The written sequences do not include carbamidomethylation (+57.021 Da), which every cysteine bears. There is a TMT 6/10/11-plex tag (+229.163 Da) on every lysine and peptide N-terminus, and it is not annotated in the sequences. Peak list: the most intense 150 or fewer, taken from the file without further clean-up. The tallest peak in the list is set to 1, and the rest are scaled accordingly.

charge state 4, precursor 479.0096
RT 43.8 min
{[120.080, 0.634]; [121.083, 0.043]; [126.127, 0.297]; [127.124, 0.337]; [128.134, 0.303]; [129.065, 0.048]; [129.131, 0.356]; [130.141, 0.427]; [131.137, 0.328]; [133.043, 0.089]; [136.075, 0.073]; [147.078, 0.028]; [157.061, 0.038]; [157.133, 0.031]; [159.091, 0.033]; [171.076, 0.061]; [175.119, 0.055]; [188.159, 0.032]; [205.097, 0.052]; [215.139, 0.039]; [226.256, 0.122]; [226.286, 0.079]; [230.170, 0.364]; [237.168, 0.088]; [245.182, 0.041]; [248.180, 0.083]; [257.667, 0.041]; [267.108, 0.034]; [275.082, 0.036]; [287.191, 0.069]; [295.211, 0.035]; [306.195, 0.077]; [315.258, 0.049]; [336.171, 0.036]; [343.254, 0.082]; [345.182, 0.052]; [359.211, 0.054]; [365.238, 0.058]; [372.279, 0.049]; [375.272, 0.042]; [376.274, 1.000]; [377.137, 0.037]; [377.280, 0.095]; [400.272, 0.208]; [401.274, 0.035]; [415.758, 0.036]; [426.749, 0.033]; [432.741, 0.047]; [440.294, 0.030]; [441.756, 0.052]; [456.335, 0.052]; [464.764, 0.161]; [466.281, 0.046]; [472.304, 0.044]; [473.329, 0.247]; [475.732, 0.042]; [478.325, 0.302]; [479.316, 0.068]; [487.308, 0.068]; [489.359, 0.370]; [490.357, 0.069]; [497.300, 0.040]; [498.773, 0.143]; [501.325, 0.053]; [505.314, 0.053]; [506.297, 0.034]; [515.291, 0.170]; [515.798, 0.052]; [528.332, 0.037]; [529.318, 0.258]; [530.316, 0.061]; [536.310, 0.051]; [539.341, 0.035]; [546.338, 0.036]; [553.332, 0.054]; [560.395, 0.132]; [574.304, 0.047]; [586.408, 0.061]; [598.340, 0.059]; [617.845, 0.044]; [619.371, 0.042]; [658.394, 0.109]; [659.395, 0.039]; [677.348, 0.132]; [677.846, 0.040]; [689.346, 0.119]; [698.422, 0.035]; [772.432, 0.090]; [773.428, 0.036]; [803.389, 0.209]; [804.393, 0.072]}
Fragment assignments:
376.27	y1 +K
489.36	y2 +L
245.18	y2++
560.40	y3 +A
287.19	b1 +G
400.27	b2 +L
529.32	b3 +E
689.35	b4 +C
803.39	b5 +N
372.28	a2
501.33	a3
129.07	int GA
205.10	int FG
275.08	int CN
120.08	imm(F)
133.04	imm(C(cam))
230.17	whole tag
126.13	reporter
127.12	reporter
128.13	reporter
129.13	reporter
130.14	reporter
131.14	reporter
121.08	imm(F) 13C
377.28	y1 13C
401.27	b2 13C
530.32	b3 13C
804.39	b5 13C
Suggested sequence: GLECNFGASSTALK
Estimated probability: 0.99
Modifications: only the fixed ones
Elemental formula: C77[13C]8H139N19[15N]2O26S
Calculated monoisotopic mass: 1912.0130 Da
Precursor error: -1.9 ppm
Cleavages seen: 8 of 13
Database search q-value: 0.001
Species: Homo sapiens
Neutral mass: 1912.009 Da
Stretches of unproven order: F6-T11

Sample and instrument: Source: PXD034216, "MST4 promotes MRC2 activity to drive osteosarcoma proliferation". The sample was sourced from Homo sapiens. Sample conditions: strain: SaOS-2; material: osteosarcoma cells; tmt mix: MST4 overexpression and empty vector control, three replicates each. Peptides were generated by digestion with trypsin. The fragmentation method was HCD, and the measurements were made on Orbitrap Fusion.